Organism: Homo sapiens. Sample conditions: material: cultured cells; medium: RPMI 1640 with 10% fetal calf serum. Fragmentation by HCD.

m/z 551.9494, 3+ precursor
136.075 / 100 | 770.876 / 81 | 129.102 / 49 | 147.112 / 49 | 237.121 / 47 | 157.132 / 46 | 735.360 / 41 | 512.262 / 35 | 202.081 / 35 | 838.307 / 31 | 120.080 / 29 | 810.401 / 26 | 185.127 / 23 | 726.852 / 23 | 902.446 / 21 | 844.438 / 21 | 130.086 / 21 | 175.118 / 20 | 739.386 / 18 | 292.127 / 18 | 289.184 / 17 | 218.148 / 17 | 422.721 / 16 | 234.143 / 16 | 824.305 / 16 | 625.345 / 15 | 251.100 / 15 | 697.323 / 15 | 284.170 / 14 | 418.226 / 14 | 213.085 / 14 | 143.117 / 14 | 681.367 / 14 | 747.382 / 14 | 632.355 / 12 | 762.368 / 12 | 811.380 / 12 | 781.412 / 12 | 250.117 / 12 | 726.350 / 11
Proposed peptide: IAQRPDEPDTLEAAK
Match probability: 0.90
Next best: none
Molecular formula: C70H116N20O26
Theoretical neutral mass: 1652.8370 Da
Mass error: -6.4 ppm
Intensity explained: 51%
Source protein: Nuclear pore complex protein Nup205 (NUP205, Q92621)
Residues whose order the peaks leave open: Q3-D6, T10-L11
Assigned peaks: y1 at 147.112; y2 at 218.148; y3 at 289.184; y4 at 418.226; y6 at 632.355; y7 at 747.382; y8 at 844.438; y8++ at 422.721; y13++ at 735.360; y14++ at 770.876; b2 at 185.127; b6 at 681.367; b7 at 810.401; y1-H2O at 129.102; y1-NH3 at 130.086; y13-H2O++ at 726.350; y13-NH3++ at 726.852; y14-NH3++ at 762.368; a2 at 157.132; PD internal at 213.085